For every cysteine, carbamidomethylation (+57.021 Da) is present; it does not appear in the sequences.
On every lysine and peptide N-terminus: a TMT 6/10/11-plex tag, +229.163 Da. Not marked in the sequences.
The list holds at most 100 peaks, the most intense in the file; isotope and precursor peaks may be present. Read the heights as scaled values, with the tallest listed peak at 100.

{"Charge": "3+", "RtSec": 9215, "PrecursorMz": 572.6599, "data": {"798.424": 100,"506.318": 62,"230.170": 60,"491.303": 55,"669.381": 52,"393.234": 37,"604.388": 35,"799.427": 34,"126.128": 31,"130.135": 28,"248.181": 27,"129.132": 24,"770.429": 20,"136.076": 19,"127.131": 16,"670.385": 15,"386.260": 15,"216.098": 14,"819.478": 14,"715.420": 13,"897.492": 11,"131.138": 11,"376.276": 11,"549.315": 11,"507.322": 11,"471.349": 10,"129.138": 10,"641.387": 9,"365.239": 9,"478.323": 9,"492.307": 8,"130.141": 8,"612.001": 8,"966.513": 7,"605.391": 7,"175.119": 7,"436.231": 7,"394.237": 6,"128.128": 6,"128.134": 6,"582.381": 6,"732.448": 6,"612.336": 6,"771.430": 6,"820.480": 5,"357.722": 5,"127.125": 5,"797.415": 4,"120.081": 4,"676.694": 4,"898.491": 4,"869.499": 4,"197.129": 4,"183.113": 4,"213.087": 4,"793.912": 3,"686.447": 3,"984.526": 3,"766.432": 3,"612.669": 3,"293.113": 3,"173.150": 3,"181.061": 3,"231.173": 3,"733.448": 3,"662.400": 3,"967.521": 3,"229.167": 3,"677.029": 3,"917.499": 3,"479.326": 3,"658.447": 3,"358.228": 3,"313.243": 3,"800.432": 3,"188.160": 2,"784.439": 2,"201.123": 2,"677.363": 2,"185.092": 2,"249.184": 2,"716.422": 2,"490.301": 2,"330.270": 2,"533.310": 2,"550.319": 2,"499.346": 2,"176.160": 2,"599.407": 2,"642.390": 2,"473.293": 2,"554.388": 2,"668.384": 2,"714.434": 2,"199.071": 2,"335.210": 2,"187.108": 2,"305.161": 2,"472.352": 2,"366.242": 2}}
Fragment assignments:
126.128 → tag reporter
127.125 → tag reporter
127.131 → tag reporter
128.128 → tag reporter
128.134 → tag reporter
129.132 → tag reporter
129.138 → tag reporter
130.135 → tag reporter
130.141 → tag reporter
131.138 → tag reporter
136.076 → imm. Y
187.108 → internal-VS
216.098 → internal-SQ
230.170 → intact tag
231.173 → intact tag M+1
293.113 → internal-YE
357.722 → y4-H2O++
365.239 → a1+
366.242 → a1+ M+1
393.234 → b1+
394.237 → b1+ M+1
471.349 → internal-LK
472.352 → internal-LK M+1
473.293 → y2-H2O+
478.323 → a2+
479.326 → a2+ M+1
491.303 → y2+
492.307 → y2+ M+1
506.318 → b2+
507.322 → b2+ M+1
599.407 → internal-QLK
604.388 → y3+
605.391 → y3+ M+1
641.387 → a3+
642.390 → a3+ M+1
669.381 → b3+
670.385 → b3+ M+1
714.434 → y4-H2O+
715.420 → y4-NH3+
716.422 → y4-NH3+ M+1
732.448 → y4+
733.448 → y4+ M+1
770.429 → a4+
771.430 → a4+ M+1
798.424 → b4+
799.427 → b4+ M+1
800.432 → b4+ M+2
819.478 → y5+
820.480 → y5+ M+1
869.499 → a5+
897.492 → b5+
898.491 → b5+ M+1
966.513 → b6-H2O+
967.521 → b6-H2O+ M+1
984.526 → b6+
Putative IDs:
- YLYEVSQLKD [very high]
Chemical formula: C74[13C]8H128N14[15N]2O23; Monoisotopic mass: 1714.9547 Da; Precursor error: +1.8 ppm; Share of listed intensity explained: 81%

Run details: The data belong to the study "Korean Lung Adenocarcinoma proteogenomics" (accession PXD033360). This one is from Homo sapiens. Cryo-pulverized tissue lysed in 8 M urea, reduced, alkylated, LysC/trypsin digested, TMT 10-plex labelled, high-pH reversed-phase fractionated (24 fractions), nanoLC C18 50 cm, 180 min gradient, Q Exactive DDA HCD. Conditions of this sample: material: lung tissue; clinical group: never-smoker lung adenocarcinoma without EGFR or ALK alteration; extract: tryptic peptides, high-pH reversed-phase fraction, global proteome; fraction: 4. Peptides were generated by digestion with trypsin. MS2 spectra: HCD, acquired on Q Exactive.